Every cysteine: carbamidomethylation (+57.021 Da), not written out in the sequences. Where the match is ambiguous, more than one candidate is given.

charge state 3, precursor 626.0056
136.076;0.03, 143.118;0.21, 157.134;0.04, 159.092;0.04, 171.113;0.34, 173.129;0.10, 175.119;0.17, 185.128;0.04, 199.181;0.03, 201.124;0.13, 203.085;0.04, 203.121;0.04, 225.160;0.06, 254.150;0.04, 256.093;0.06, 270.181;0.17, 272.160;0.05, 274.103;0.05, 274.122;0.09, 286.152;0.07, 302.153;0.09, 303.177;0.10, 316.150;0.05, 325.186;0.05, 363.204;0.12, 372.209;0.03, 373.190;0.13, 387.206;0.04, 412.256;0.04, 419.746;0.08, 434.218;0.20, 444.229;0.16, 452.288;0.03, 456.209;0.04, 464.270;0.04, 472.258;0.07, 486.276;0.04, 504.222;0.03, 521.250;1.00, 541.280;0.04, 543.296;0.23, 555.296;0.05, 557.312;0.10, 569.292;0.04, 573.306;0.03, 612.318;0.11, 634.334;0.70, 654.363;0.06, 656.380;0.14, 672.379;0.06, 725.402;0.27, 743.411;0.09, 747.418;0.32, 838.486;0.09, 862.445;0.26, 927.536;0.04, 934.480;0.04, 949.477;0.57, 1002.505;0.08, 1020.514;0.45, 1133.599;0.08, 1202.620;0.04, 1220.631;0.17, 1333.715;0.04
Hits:
1. VAVMAAISIASDLLSMQR, probability 0.99
Error: -0.4 ppm
Intensity explained: 83%
Backbone bonds with an ion: 15 of 17
Protein: Cell division protein ZapA (H16_A2974, Q0K7H1)
Organism: Cupriavidus necator
Stretches of unproven order: V1-A2, M4-A5
Explained peaks:
521.250,y4
634.334,y5
949.477,y8
1020.514,y9
171.113,b2
747.418,y6
725.402,b8-H2O
862.445,y7
543.296,b6
143.118,a2
434.218,y3
175.119,y1
1220.631,y11
270.181,b3
656.380,b7
201.124,int(IS)
373.190,int(AVMA)
173.129,int(IS-CO)
303.177,y2
274.122,int(MAA)
302.153,int(AVM)
838.486,b9-H2O
743.411,b8
1133.599,y10
1002.505,y9-H2O
472.258,b5
286.152,y2-NH3
256.093,int(ASD-H2O)
316.150,int(SDL)
274.103,int(ASD)
272.160,int(AIS)
1202.620,y11-H2O
185.128,int(AI)
203.085,int(MA)
927.536,b10
1333.715,y12
254.150,int(AIS-H2O)
157.134,int(AI-CO)
387.206,int(MAAI)
504.222,y4-NH3

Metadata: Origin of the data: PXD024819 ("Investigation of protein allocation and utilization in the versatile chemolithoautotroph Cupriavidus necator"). The sample analysed here came from Cupriavidus necator H16. Conditions of this sample: strain: H16 (DSM 428); genome: GCA_000009285.2; material: whole cells; setting: chemostat steady state; medium: minimal medium, ammonium limitation (fructose carbon source); dilution rate: 0.20 per hour. Digestion protease: trypsin. The spectra come from Q Exactive HF, and fragmentation was by HCD.